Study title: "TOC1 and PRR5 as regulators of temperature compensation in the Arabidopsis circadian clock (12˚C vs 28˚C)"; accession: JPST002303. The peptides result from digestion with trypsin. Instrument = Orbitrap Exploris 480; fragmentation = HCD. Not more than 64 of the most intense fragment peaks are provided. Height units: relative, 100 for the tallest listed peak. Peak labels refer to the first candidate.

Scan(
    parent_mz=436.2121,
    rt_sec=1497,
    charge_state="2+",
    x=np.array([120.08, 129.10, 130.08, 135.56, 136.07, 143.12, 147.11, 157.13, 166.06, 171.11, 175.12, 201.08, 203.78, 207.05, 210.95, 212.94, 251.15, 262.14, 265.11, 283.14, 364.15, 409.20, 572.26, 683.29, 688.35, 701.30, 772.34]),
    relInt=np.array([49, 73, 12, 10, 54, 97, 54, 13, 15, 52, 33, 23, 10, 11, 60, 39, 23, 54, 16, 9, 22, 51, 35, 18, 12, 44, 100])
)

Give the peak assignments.
147.11 y(1) +K
262.14 y(2) +D
409.20 y(3) +F
572.26 y(4) +Y
701.30 y(5) +E
772.34 y(6) +A
171.11 b(2) +VA
129.10 y(1)-H2O
130.08 y(1)-NH3
683.29 y(5)-H2O
143.12 a(2)
201.08 internal AE
364.15 internal AEY
120.08 immonium F
136.07 immonium Y

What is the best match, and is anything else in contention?
VAEYFDK [99%]

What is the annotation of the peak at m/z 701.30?
The peak at m/z 701.30 belongs to y(5), i.e. the last 5 residues (EYFDK), charge 1+.

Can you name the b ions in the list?
b2.

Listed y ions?
y1, y2, y3, y4, y5 and y6.